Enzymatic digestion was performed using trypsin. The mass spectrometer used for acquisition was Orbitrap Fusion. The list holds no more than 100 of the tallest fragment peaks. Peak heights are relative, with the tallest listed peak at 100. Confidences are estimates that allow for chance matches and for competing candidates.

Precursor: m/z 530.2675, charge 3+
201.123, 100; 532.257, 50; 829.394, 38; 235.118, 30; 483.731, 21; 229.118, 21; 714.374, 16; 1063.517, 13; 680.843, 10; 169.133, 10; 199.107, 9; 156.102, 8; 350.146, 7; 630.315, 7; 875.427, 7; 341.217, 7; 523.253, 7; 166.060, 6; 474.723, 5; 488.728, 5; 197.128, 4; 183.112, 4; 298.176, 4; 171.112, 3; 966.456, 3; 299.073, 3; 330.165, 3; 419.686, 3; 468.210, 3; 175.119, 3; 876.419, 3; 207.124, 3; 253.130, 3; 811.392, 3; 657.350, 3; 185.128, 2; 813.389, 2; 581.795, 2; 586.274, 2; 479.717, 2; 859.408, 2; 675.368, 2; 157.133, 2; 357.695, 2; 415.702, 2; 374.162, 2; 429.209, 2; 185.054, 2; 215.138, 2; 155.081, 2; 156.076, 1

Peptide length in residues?
Peptide length = 14 residues.

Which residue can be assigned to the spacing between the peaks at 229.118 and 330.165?
A gap of 101.047 fits threonine (T), residue mass 101.048.

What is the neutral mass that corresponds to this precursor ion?
Neutral mass: 1587.781 Da; formula: (m/z − 1.00728) × 3.

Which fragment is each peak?
y(3) +PPK (341.217), y(3)^2+ (171.112), y(5) +C[Carbamidomethyl]R (657.350), y(6) +G (714.374), y(6)^2+ (357.695), y(7) +N[Deamidated] (829.394), y(8) +H (966.456), y(8)^2+ (483.731), y(9) +P (1063.517), y(9)^2+ (532.257), y(10)^2+ +V (581.795), y(11)^2+ +P (630.315), y(12)^2+ +T (680.843), b(2) +DI (229.118), b(3) +T (330.165), b(8) (875.427), b(8)-18^2+ (429.209), a(2) (201.123), PV-28 internal (169.133), PV internal (197.128), TP internal (199.107), PH-28 internal (207.124), IT internal (215.138), PH internal (235.118), TPV internal (298.176), PHN[Deamidated] internal (350.146), GC[Carbamidomethyl]R internal (374.162)

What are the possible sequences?
DITPVPHN[Deamidated]GC[Carbamidomethyl]RPPK
Confidence in the match: almost certain, 99%
Alternatives: none close

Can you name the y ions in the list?
y3, y5, y6, y7, y8, y9, y10, y11 and y12.